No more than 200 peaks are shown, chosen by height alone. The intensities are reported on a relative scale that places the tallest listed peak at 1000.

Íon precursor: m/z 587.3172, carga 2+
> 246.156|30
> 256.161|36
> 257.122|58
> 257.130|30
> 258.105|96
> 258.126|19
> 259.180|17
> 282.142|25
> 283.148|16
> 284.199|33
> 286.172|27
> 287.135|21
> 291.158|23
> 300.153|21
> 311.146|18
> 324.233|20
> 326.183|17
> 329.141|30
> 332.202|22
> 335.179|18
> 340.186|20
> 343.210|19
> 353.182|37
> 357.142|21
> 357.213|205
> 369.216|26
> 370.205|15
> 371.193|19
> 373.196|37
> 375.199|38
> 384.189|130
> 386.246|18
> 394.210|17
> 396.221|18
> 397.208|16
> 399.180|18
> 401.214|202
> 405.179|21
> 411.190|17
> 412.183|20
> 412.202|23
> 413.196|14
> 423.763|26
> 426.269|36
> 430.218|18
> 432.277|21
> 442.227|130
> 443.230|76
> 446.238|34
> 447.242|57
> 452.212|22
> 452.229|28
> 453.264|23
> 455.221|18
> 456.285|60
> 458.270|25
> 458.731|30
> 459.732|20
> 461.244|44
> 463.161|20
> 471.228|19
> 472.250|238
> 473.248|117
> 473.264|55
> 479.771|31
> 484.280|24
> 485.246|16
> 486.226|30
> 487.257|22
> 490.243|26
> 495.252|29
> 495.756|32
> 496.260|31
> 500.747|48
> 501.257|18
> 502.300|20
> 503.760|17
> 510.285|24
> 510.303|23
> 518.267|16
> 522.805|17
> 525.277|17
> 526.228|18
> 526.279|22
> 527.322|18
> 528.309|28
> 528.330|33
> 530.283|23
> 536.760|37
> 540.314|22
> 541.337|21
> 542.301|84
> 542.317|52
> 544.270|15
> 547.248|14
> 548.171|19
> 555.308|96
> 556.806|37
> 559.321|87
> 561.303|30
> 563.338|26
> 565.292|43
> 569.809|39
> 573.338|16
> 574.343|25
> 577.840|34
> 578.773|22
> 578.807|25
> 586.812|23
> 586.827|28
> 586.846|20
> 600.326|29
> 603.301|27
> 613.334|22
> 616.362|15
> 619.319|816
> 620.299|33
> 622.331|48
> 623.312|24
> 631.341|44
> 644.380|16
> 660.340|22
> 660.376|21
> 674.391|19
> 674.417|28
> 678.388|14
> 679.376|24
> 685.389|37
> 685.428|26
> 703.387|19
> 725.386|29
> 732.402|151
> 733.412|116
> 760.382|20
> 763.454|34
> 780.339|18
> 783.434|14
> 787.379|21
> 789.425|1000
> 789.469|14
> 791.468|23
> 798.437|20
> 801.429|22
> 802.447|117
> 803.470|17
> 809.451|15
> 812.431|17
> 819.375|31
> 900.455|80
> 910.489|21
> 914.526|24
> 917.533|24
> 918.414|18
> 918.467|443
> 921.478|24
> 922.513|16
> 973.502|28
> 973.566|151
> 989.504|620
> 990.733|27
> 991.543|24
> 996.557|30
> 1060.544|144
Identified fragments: 789.425 (y7+); 619.319 (y5+); 989.504 (y9+); 918.467 (y8+); 472.250 (y4+); 401.214 (y3+); 732.402 (y6+); 1060.544 (y10+); 384.189 (y3-NH3+); 442.227 (b5+); 473.248 (y4+ 13C); 555.308 (b6+); 900.455 (y8-H2O+); 443.230 (b5+ 13C); 256.161 (b3+); 495.756 (y9++ 13C); 496.260 (y9++ 13C2); 495.252 (y9++); 578.807 (parent-NH3++); 282.142 (EGL-H2O internal); 287.135 (y2-NH3+); 300.153 (EGL internal); 371.193 (AEGL internal); 455.221 (y4-NH3+)
Peptide call: LAAEGLFAPER (confidence 0.99)
Modifications: none | Chemical formula: C53H84N14O16 | Calculated mass: 1172.6190 Da | Matched intensity: 52% | Organism: Caulobacter vibrioides | Neutral mass: 1172.620 Da

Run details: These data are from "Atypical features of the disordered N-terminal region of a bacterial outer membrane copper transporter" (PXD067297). The sample analysed here came from Caulobacter vibrioides NA1000. Experimental condition: strain: NA1000; medium: PYE. Enzymatic digestion was performed using trypsin. Mass spectrometer used: timsTOF Pro.